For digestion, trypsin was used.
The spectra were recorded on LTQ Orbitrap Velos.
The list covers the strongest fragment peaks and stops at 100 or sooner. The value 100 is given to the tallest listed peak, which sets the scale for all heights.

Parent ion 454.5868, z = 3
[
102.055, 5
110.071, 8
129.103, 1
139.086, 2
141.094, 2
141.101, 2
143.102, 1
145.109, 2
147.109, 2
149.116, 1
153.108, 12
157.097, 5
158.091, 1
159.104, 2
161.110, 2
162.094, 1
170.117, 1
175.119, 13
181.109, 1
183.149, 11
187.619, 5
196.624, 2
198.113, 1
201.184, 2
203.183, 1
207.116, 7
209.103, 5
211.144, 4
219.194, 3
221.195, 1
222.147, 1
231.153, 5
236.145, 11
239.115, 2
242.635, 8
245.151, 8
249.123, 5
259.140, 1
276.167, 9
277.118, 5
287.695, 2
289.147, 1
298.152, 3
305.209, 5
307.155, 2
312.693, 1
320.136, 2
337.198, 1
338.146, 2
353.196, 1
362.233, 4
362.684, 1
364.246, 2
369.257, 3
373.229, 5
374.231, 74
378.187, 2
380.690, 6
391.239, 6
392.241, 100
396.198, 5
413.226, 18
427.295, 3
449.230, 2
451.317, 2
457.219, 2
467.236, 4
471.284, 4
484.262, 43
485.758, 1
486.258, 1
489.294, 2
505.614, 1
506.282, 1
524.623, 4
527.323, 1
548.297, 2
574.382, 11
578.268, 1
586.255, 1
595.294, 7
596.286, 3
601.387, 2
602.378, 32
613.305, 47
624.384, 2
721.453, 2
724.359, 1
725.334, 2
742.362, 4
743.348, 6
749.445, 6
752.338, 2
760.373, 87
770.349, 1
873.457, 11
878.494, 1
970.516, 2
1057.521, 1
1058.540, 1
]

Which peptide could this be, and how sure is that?
1. [iTRAQ8plex]-SPIFQ[Deamidated]AHTR (0.99)

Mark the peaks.
immonium H = 110.071, y1-NH3+ = 158.091, y1+ = 175.119, int AH-CO = 181.109, int PI-CO = 183.149, y3-H2O++ = 198.113, y3++ = 207.116, int AH = 209.103, int PI = 211.144, int HT = 239.115, y4++ = 242.635, int FQ[Deamidated]-CO = 249.123, y2-NH3+ = 259.140, y2+ = 276.167, int FQ[Deamidated] = 277.118, y5-H2O++ = 298.152, y5++ = 307.155, int Q[Deamidated]AH = 338.146, a1+ = 364.246, y6++ = 380.690, b1+ = 392.241, y3-NH3+ = 396.198, y3+ = 413.226, y4-NH3+ = 467.236, b2-H2O+ = 471.284, y4+ = 484.262, y8++ = 485.758, y8++ isotope = 486.258, b2+ = 489.294, a3+ = 574.382, y5-H2O+ = 595.294, b3+ = 602.378, y5+ = 613.305, a4+ = 721.453, y6-H2O+ = 742.362, y6-NH3+ = 743.348, b4+ = 749.445, y6+ = 760.373, y7+ = 873.457, b5+ = 878.494, y8+ = 970.516